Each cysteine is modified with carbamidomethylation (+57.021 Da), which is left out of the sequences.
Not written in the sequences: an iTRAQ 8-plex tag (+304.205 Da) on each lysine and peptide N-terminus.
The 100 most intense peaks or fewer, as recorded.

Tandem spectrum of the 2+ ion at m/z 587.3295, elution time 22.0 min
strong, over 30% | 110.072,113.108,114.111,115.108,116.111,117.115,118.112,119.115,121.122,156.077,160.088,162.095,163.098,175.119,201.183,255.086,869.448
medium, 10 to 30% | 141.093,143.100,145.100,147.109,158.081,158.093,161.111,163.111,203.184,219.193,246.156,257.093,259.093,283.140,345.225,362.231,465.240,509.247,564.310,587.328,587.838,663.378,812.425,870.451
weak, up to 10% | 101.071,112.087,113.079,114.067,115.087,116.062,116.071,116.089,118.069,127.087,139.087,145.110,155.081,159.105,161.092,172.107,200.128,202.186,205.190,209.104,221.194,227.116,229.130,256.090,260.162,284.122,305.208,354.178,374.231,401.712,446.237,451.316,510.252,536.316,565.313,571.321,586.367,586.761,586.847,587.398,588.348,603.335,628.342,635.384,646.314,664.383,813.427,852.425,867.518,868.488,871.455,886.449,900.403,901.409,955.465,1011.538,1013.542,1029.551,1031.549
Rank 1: GPSGPQ[Deamidated]GIR [98%]
Mods: deamidation on Q6
Formula: C43[13C]7H84N15[15N]O16
Explained intensity: 38%
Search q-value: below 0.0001
Organism: Homo sapiens
Order not fixed by the main ion series: P2-S3, P5-Q6
Labelled peaks: 112.087 -> immonium R-NH3, 113.108 -> reporter, 114.111 -> reporter, 115.108 -> reporter, 116.111 -> reporter, 117.115 -> reporter, 118.112 -> reporter, 119.115 -> reporter, 121.122 -> reporter, 158.093 -> y_1-NH3, 175.119 -> y_1, 345.225 -> y_3, 362.231 -> b_1, 571.321 -> y_5, 587.328 -> parent 2+, 603.335 -> b_4, 628.342 -> y_6, 812.425 -> y_8, 813.427 -> y_8 isotope, 886.449 -> b_7

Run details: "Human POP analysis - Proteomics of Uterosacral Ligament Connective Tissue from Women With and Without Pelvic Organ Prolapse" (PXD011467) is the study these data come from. Taxon: Homo sapiens. Recorded for this sample: material: uterosacral ligament connective tissue. The digest was prepared with trypsin. Instrument for these spectra: Q Exactive.